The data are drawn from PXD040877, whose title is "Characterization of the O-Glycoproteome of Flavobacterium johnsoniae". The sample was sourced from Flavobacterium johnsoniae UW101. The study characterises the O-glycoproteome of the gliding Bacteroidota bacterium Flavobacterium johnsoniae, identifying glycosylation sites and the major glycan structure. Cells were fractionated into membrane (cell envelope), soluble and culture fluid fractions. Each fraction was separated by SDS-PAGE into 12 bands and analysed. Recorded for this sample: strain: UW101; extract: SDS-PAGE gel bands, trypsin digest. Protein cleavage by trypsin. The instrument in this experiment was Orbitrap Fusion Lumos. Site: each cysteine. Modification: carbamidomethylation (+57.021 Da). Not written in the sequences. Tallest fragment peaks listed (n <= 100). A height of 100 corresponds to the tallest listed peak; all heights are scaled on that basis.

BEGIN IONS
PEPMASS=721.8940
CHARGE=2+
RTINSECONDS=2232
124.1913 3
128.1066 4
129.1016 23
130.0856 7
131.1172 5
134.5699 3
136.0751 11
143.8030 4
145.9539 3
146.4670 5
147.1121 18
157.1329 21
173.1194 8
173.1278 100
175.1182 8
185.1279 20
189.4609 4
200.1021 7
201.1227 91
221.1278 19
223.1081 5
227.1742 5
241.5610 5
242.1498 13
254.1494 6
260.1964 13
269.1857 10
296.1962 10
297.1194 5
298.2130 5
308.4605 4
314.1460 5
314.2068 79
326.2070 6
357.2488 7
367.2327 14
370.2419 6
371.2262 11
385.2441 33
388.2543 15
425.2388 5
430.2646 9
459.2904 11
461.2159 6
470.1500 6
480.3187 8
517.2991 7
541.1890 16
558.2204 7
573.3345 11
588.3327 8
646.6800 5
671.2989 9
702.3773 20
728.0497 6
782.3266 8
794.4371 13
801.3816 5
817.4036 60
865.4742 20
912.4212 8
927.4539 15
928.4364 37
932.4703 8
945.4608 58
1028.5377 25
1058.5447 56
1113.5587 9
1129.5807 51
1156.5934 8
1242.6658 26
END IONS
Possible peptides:
1. SILALQDENAQLK: confident
Mods: none; Elemental formula: C62H107N17O22; Precursor mass error: -2.9 ppm; Matched intensity: 74%; Protein match: Alanine--tRNA ligase (alaS, A5FIP9); Position in protein: 737-749; Protein's organism: Flavobacterium johnsoniae
Explained peaks: y(1)-H2O 129.1016, y(1)-NH3 130.0856, y(1) 147.1121, internal LA-CO 157.1329, a(2) 173.1278, internal LA 185.1279, internal AQ 200.1021, b(2) 201.1227, internal IL 227.1742, internal LQ 242.1498, y(2) 260.1964, b(3)-H2O 296.1962, internal ILA 298.2130, internal NAQ 314.1460, b(3) 314.2068, a(4) 357.2488, b(4)-H2O 367.2327, y(3)-H2O 370.2419, y(3)-NH3 371.2262, b(4) 385.2441, y(3) 388.2543, y(4) 459.2904, b(5)-H2O 480.3187, y(5) 573.3345, y(6) 702.3773, y(7) 817.4036, y(8)-H2O 927.4539, y(8)-NH3 928.4364, y(8) 945.4608, y(9) 1058.5447, y(10) 1129.5807, y(11) 1242.6658